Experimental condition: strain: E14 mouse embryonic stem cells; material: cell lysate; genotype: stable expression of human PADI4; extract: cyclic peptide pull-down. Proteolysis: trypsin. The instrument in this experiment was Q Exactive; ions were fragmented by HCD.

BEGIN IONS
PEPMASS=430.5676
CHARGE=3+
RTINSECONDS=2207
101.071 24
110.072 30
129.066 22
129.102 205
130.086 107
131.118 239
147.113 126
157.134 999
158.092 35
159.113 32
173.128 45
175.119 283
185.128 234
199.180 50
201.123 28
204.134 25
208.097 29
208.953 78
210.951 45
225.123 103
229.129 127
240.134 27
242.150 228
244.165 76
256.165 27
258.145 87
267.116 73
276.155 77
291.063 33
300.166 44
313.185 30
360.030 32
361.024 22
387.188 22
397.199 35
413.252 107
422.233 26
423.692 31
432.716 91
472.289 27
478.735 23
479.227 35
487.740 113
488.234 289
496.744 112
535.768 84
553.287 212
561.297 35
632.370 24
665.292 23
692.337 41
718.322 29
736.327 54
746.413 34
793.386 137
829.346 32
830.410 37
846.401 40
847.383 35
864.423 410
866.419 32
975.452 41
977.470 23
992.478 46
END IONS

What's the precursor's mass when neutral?
In daltons, 1288.681, from (m/z − 1.00728) × 3.

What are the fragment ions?
imm(Q) = 101.071, y1-H2O = 129.102, y1-NH3 = 130.086, y1 = 147.113, a2 = 157.134, b2 = 185.128, int(LQ) = 242.150, y2-H2O = 258.145, y2 = 276.155, int(LQA) = 313.185, y3-H2O = 387.188, y6^2 = 397.199, y7^2 = 432.716, y8-H2O^2 = 487.740, y8-NH3^2 = 488.234, y8^2 = 496.744, y9^2 = 553.287, y4 = 561.297, y5 = 692.337, y6 = 793.386, y7 = 864.423, y8-NH3 = 975.452, y8 = 992.478

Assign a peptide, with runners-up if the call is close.
AILQATMREEK (prob. 99%)